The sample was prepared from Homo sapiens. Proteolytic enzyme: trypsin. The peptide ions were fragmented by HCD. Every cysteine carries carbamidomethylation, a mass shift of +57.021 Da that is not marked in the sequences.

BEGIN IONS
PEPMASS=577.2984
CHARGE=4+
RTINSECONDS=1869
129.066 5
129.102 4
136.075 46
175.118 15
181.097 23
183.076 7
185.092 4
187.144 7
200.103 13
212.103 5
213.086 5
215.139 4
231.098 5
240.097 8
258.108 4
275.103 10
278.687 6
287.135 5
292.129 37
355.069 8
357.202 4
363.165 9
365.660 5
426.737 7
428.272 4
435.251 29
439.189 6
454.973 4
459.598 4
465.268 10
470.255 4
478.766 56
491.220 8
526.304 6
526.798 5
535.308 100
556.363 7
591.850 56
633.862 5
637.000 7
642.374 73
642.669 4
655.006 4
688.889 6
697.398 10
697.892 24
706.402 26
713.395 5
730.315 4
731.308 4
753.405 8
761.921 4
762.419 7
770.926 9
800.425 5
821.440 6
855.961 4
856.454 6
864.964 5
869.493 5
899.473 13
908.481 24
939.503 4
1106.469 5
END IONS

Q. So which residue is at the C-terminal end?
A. Arginine, written R.

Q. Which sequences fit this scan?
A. YQAQSSTEQTLLSPSEKPRR
Assignment confidence: high, 99%

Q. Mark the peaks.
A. 136.075 imm Y | 175.118 y1+ | 185.092 int(SP) | 187.144 int(TL-CO) | 200.103 int(QA) | 213.086 int(TE-H2O) | 215.139 int(TL) | 231.098 int(TE) | 240.097 int(EQ-H2O) | 258.108 int(EQ) | 275.103 b2-NH3+ | 278.687 y4++ | 287.135 int(AQS) | 292.129 b2+ | 363.165 b3+ | 426.737 y7-NH3++ | 428.272 y3+ | 435.251 y7++ | 470.255 y8-NH3++ | 478.766 y8++ | 491.220 b4+ | 526.304 y9-H2O++ | 526.798 y9-NH3++ | 535.308 y9++ | 556.363 y4+ | 591.850 y10++ | 633.862 y11-NH3++ | 642.374 y11++ | 697.398 y12-H2O++ | 697.892 y12-NH3++ | 706.402 y12++ | 761.921 y13-H2O++ | 762.419 y13-H2O++ M+1 | 770.926 y13++ | 821.440 y14++ | 855.961 y15-H2O++ | 856.454 y15-NH3++ | 864.964 y15++ | 869.493 y7+ | 899.473 y16-H2O++ | 908.481 y16++ | 939.503 y8-NH3+ | 1106.469 b10-H2O+

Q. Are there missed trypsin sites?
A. Missed cleavage count: 1; located after R19.

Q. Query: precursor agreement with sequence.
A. We calculate m/z 577.2988, so the error is -0.8 ppm.